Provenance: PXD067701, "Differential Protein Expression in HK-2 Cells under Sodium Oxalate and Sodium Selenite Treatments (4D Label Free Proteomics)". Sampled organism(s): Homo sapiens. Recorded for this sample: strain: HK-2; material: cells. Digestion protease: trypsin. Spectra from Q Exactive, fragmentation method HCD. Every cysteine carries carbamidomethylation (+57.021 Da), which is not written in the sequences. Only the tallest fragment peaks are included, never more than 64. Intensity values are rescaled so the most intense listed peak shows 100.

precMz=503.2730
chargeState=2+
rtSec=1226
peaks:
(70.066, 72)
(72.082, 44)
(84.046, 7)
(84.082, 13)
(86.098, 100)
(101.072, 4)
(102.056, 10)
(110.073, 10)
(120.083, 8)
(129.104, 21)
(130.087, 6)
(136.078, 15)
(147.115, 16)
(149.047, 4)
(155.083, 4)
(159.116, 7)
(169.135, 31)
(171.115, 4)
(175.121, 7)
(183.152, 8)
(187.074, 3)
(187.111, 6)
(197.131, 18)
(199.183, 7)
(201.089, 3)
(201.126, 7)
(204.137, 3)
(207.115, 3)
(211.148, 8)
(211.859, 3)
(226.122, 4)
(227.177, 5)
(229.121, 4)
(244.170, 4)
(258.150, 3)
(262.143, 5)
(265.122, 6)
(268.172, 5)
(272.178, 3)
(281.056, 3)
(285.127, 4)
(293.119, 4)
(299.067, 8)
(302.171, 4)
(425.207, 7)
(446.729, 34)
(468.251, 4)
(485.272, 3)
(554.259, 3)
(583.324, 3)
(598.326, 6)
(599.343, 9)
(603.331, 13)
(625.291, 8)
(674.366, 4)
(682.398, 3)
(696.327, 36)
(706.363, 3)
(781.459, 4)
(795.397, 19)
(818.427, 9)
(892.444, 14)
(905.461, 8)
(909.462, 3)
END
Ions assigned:
mz,ion
147.12,y1 +K
262.14,y2 +D
425.21,y3 +Y
554.26,y4 +E
625.29,y5 +A
696.33,y6 +A
795.40,y7 +V
892.44,y8 +P
446.73,y8^2+
211.15,b2 +IP
129.10,y1-H2O
130.09,y1-NH3
183.15,a2
169.14,internal PV-CO
171.12,internal VA
197.13,internal PV
201.09,internal AE
468.25,internal PVAAE
70.07,imm(P)
72.08,imm(V)
84.05,imm(E-H2O)
84.08,imm(K-NH3)
86.10,imm(L/I)
102.06,imm(E)
136.08,imm(Y)
Ranking:
1) IPVAAEYDK (prob. 0.99)
Modified residues: none
Chemical formula: C46H72N10O15
Calculated mass: 1004.5179 Da
Error: +13.5 ppm
Cleavages seen: 8 of 8
Taxon: Homo sapiens
Measured neutral mass: 1004.531 Da
Specificity: one end was not made by the enzyme